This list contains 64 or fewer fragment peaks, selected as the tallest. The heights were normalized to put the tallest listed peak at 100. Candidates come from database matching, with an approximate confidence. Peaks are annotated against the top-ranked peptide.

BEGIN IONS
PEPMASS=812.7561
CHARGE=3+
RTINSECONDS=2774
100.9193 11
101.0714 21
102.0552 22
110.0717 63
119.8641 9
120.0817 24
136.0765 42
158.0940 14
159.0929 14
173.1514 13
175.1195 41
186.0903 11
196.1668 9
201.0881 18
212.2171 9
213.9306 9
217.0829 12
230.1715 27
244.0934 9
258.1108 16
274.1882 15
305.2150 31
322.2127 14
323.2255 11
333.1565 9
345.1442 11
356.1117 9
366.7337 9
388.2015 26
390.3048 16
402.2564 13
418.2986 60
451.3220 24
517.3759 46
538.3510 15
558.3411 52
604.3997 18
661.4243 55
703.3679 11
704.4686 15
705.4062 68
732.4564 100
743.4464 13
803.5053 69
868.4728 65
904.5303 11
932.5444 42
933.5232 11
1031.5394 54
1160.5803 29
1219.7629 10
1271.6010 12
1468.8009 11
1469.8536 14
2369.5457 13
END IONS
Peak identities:
175.1195,y1 +R
274.1882,y2 +V
558.3411,y5 +GQV
705.4062,y6 +F
868.4728,y7 +Y
1031.5394,y8 +Y
1160.5803,y9 +E
418.2986,b1 +(tmtpro)-I
517.3759,b2 +V
604.3997,b3 +S
661.4243,b4 +G
732.4564,b5 +A
803.5053,b6 +A
932.5444,b7 +E
158.0940,y1-NH3
1271.6010,y10-NH3
390.3048,a1
704.4686,a5
186.0903,int. GQ
201.0881,int. AE
217.0829,int. TD
244.0934,int. DQ
258.1108,int. QE
333.1565,int. FGQ
345.1442,int. TDQ
101.0714,immonium Q
102.0552,immonium E
120.0817,immonium F
136.0765,immonium Y
305.2150,whole tag
Assignment: (tmtpro)-IVSGAAETDQEYYFGQVVR, 99%
Chemical formula: C103[13C]7H167N25[15N]2O35; Error: +7.0 ppm; Explained intensity: 73%; Backbone bonds with an ion: 14 of 18; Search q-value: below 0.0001; Protein: Complement factor H (Cfh, P06909); Location: 157-175; Protein's organism: Mus musculus; Precursor neutral mass: 2435.246 Da

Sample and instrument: This sample is of Mus musculus origin. Sample details: material: medial prefrontal cortex. Proteins were cut into peptides with trypsin. Source instrument: Orbitrap Fusion Lumos.